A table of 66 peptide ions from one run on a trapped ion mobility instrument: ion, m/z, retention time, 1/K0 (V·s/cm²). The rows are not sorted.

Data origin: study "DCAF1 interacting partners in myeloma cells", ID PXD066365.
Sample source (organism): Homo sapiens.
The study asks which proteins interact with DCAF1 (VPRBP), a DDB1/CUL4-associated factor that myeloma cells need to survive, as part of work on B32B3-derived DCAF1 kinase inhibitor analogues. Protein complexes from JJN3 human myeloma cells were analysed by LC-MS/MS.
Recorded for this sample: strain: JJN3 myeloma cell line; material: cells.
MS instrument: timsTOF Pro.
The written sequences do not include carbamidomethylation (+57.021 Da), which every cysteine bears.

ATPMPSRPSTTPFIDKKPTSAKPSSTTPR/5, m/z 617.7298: 48.6 min, 1/K0 0.910
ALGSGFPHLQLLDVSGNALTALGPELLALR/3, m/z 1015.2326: 116.4 min, 1/K0 1.089
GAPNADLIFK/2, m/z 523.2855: 67.7 min, 1/K0 0.830
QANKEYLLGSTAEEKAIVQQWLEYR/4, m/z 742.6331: 100.6 min, 1/K0 0.954
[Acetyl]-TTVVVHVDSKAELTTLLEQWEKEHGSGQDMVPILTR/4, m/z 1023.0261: 106.9 min, 1/K0 1.110
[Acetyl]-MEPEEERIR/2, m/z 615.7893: 51.8 min, 1/K0 0.900
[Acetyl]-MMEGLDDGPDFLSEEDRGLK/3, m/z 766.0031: 102.9 min, 1/K0 0.915
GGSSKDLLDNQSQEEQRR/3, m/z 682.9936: 34.1 min, 1/K0 0.843
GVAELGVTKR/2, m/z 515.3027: 36.1 min, 1/K0 0.840
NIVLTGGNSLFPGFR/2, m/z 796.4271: 98.5 min, 1/K0 1.023
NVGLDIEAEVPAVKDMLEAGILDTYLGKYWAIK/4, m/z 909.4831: 118.1 min, 1/K0 1.120
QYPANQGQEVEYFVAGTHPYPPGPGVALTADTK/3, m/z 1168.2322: 93.3 min, 1/K0 1.156
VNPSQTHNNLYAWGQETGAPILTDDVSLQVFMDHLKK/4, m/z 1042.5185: 105.4 min, 1/K0 1.054
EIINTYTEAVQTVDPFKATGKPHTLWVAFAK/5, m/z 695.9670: 101.2 min, 1/K0 0.978
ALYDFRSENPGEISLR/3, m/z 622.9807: 81.7 min, 1/K0 0.842
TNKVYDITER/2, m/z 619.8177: 39.6 min, 1/K0 0.895
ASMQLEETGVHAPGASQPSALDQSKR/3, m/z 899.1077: 58.6 min, 1/K0 1.005
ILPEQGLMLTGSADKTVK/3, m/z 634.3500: 73.1 min, 1/K0 0.929
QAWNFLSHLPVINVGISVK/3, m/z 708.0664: 108.1 min, 1/K0 0.940
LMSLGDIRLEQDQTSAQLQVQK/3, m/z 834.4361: 87.6 min, 1/K0 0.954
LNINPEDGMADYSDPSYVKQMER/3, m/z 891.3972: 86.2 min, 1/K0 0.971
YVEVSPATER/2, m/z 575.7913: 41.6 min, 1/K0 0.858
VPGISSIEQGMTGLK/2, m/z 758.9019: 88.8 min, 1/K0 1.007
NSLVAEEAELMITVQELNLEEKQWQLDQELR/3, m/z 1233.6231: 114.6 min, 1/K0 1.177
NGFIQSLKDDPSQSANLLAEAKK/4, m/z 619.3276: 80.1 min, 1/K0 0.896
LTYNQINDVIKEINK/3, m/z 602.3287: 90.2 min, 1/K0 0.845
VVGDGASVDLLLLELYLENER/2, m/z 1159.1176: 115.4 min, 1/K0 1.257
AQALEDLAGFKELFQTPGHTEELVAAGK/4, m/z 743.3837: 100.7 min, 1/K0 0.903
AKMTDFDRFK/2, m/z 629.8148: 45.9 min, 1/K0 0.924
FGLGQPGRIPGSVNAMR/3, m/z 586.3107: 71.0 min, 1/K0 0.801
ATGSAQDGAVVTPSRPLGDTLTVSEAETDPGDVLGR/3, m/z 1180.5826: 91.1 min, 1/K0 1.098
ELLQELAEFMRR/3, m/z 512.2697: 103.7 min, 1/K0 0.808
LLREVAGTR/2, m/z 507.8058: 34.4 min, 1/K0 0.851
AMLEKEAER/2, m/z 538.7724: 38.4 min, 1/K0 0.863
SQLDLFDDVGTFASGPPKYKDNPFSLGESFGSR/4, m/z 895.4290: 106.1 min, 1/K0 1.056
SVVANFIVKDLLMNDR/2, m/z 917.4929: 101.0 min, 1/K0 1.168
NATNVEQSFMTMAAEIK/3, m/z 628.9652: 101.9 min, 1/K0 0.885
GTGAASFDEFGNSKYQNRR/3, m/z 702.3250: 47.2 min, 1/K0 0.913
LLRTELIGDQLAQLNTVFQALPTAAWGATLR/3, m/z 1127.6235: 115.8 min, 1/K0 1.147
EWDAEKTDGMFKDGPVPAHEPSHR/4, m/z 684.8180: 58.9 min, 1/K0 0.931
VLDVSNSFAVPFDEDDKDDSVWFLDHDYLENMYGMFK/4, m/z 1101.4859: 114.8 min, 1/K0 1.007
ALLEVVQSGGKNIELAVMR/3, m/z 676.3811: 95.6 min, 1/K0 0.933
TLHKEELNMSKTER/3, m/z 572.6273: 14.9 min, 1/K0 0.856
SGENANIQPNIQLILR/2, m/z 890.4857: 91.3 min, 1/K0 1.069
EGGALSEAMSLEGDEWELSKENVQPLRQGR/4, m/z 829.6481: 95.6 min, 1/K0 0.985
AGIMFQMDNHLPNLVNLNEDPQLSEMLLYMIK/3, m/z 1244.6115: 117.6 min, 1/K0 1.146
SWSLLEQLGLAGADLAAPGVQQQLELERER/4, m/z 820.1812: 111.4 min, 1/K0 1.020
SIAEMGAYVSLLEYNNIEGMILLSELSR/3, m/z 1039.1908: 118.9 min, 1/K0 1.252
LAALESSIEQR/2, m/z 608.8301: 56.5 min, 1/K0 0.884
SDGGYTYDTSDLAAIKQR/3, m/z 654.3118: 65.2 min, 1/K0 0.897
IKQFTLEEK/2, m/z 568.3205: 43.6 min, 1/K0 0.889
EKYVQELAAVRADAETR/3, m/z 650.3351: 63.2 min, 1/K0 0.912
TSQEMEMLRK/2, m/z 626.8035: 39.6 min, 1/K0 0.903
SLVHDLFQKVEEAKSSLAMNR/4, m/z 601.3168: 98.7 min, 1/K0 0.845
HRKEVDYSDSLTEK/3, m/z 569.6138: 33.3 min, 1/K0 0.789
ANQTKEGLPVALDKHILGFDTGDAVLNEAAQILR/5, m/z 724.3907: 108.1 min, 1/K0 1.014
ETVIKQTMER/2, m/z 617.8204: 36.6 min, 1/K0 0.907
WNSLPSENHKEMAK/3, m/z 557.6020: 38.1 min, 1/K0 0.804
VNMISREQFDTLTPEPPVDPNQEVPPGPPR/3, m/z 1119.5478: 90.2 min, 1/K0 1.054
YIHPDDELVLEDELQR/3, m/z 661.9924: 84.4 min, 1/K0 0.850
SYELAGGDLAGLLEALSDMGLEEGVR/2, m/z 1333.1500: 118.9 min, 1/K0 1.358
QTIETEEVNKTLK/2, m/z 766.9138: 45.3 min, 1/K0 1.035
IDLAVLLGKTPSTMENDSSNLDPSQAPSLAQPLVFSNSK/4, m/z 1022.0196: 107.8 min, 1/K0 1.130
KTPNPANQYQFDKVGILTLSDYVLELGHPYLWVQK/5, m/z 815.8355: 112.7 min, 1/K0 1.040
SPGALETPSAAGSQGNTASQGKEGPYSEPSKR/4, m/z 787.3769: 46.2 min, 1/K0 1.006
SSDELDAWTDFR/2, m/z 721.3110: 90.0 min, 1/K0 0.979